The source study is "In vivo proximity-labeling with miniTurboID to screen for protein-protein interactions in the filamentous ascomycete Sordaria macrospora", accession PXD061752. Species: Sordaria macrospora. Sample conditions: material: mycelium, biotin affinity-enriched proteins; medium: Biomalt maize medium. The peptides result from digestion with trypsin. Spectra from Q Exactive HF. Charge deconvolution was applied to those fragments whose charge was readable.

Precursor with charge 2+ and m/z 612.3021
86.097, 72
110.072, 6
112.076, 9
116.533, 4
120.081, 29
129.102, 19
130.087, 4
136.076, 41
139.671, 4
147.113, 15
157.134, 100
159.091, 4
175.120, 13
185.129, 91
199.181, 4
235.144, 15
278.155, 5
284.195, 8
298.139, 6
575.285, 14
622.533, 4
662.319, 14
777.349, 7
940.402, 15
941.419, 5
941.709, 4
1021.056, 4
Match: ALVYDSPEAMK (prob. 99%)
Modifications: none
Molecular formula: C54H86N12O18S
Theoretical neutral mass: 1222.5904 Da
Intensity explained: 80%
Bond coverage: 7 of 10
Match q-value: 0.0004
Source protein: 40S ribosomal protein S24 (SMACR_06911, A0A8S8ZZP5)
Protein positions: 76-86
Organism: Sordaria macrospora
Termini: one end was not made by the enzyme
Residues whose order the peaks leave open: A1-L2, P7-A9
Marked peaks:
86.097, 72 "immonium L/I"
110.072, 6 "?"
112.076, 9 "?"
116.533, 4 "?"
120.081, 29 "?"
129.102, 19 "y1-H2O"
130.087, 4 "y1-NH3"
136.076, 41 "immonium Y"
139.671, 4 "?"
147.113, 15 "y1"
157.134, 100 "a2"
159.091, 4 "?"
175.120, 13 "?"
185.129, 91 "b2"
199.181, 4 "?"
235.144, 15 "?"
278.155, 5 "y2"
284.195, 8 "b3"
298.139, 6 "PEA internal"
575.285, 14 "y5"
622.533, 4 "?"
662.319, 14 "y6"
777.349, 7 "y7"
940.402, 15 "y8"
941.419, 5 "?"
941.709, 4 "?"
1021.056, 4 "?"